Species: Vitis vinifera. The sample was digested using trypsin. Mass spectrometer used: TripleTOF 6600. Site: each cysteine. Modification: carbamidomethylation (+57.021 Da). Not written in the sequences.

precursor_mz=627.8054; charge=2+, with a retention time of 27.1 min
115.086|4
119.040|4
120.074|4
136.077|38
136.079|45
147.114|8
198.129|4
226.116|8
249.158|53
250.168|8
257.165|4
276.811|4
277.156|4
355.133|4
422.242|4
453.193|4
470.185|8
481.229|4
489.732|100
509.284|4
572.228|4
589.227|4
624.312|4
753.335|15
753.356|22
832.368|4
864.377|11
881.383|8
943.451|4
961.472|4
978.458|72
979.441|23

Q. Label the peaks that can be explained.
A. 147.11 y1 +K; 422.24 y3 +FQ; 978.46 y8; 489.73 y8++; 277.16 b2 +YI; 257.17 y2-H2O; 864.38 y7-NH3; 249.16 a2; 198.13 int(PQ-CO); 226.12 int(PQ); 470.19 int(PQED); 136.08 immonium Y

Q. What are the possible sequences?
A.
* YIPQEDSFQK [very strong, 99%]

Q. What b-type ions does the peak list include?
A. b2.